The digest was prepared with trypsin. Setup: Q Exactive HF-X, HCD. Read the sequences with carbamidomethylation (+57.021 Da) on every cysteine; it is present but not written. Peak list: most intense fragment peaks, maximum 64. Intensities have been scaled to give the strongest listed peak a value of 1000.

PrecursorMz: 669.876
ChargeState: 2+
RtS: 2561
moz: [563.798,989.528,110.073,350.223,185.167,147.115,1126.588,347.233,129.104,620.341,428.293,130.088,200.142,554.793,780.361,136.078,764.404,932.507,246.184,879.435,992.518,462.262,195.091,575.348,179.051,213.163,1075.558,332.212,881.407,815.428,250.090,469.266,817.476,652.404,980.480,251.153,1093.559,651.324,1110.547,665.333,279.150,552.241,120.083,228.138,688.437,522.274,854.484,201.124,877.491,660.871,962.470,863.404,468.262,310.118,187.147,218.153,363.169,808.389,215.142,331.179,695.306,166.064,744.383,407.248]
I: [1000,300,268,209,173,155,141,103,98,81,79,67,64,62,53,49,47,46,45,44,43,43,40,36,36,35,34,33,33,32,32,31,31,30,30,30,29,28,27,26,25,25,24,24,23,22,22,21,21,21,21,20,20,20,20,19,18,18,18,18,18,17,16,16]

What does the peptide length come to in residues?
It contains 12 residues.

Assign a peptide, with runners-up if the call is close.
VIHGDEILDTVK (secure, 99%)

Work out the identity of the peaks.
147.115 → y1
246.184 → y2
347.233 → y3
462.262 → y4
575.348 → y5
688.437 → y6
817.476 → y7
932.507 → y8
989.528 → y9
1126.588 → y10
563.798 → y10++
620.341 → y11++
213.163 → b2
350.223 → b3
407.248 → b4
522.274 → b5
651.324 → b6
764.404 → b7
877.491 → b8
992.518 → b9
1093.559 → b10
129.104 → y1-H2O
130.088 → y1-NH3
554.793 → y10-H2O++
332.212 → b3-H2O
1075.558 → b10-H2O
185.167 → a2
660.871 → precursor-H2O++
195.091 → int. HG
201.124 → int. TV
251.153 → int. IH
310.118 → int. HGD
110.073 → imm(H)
Apparently also in the isolation window: AGAYVALMNQM[Oxidation]R/2 at m/z 670.84, with b4 363.169, y5 695.306, y6 808.389, y7 879.435